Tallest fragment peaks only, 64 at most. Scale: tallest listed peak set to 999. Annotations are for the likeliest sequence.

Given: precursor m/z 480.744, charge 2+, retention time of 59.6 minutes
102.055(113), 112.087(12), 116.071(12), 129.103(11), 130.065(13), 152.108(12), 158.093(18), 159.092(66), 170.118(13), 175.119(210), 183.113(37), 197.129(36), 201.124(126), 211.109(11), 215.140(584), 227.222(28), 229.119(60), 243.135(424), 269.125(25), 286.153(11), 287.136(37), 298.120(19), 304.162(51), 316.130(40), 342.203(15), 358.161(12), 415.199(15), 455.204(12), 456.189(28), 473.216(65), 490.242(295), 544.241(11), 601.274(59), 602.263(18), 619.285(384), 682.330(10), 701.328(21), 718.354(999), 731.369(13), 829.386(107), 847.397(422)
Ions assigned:
102.06 immonium E
112.09 immonium R-NH3
158.09 y1-NH3
159.09 immonium W
175.12 y1
201.12 int. EV-CO
211.11 int. EV-H2O
215.14 a2
229.12 int. EV
243.14 b2
286.15 y2-H2O
287.14 y2-NH3
298.12 int. EW-H2O
304.16 y2
316.13 int. EW
342.20 b3
358.16 int. EVE
415.20 y6-H2O(2+)
473.22 y3-NH3
490.24 y3
544.24 int. EVEW
601.27 y4-H2O
602.26 y4-NH3
619.29 y4
701.33 y5-NH3
718.35 y5
829.39 y6-H2O
847.40 y6
Best candidate: LEVEWER (very high, 99%)
Modified residues: none
Elemental formula: C43H65N11O14
Bond coverage: 6 of 6
Order not shown by the fragments: none

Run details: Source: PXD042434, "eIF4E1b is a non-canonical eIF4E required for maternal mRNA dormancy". Origin (species): Danio rerio. Anti-GFP agarose immunoprecipitation from oocyte or embryo lysates, on-bead tryptic digestion; nanoLC (PepMap C18, 120 min gradient) on Orbitrap Exploris 480 or Orbitrap Eclipse with FAIMS, data-dependent acquisition. The protein sample was treated with trypsin for digestion. Fragmentation technique: HCD.